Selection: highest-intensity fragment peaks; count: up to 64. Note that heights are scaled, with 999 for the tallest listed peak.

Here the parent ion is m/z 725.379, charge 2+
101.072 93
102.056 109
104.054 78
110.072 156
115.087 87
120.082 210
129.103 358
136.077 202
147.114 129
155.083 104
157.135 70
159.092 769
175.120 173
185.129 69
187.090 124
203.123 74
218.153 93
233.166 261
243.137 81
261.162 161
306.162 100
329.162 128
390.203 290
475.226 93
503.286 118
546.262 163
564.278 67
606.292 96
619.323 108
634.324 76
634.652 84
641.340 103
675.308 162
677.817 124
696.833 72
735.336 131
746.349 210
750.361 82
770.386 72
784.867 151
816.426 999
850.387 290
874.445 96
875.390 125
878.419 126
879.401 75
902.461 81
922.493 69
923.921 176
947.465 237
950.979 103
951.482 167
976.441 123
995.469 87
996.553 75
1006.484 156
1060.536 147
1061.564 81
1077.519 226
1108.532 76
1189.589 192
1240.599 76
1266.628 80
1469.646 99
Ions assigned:
y(1): 175.12
y(6): 606.29
y(8): 816.43
y(9): 947.47
y(10): 1060.54
y(11): 1189.59
b(2): 261.16
b(3): 390.20
b(4): 503.29
b(5): 634.32
a(2): 233.17
immonium E: 102.06
immonium M: 104.05
immonium F: 120.08
Putative peptide: FIELMPIGTGSER, probability 99%
PTMs: none
Elemental formula: C64H104N16O20S
Calculated mass: 1448.7334 Da
Share of listed intensity explained: 32%
Protein's organism: Acididesulfobacillus acetoxydans
Precursor neutral mass: 1448.743 Da
Order not shown by the fragments: F1-I2, P6-I7, G8-E12
Looks chimeric with: AAWFMVDNYAQQMSDRNK, 3+, precursor 725.67. Ions: y(1) 147.11, b(3) 329.16, y(6) 750.36, y(7) 878.42, y(9) 1077.52, y(12) 1469.65

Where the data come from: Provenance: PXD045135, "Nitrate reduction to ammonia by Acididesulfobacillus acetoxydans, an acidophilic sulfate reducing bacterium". Derived from Acididesulfobacillus acetoxydans. Digestion was done with trypsin. Mass spectrometer Orbitrap Exploris 480, fragmentation HCD.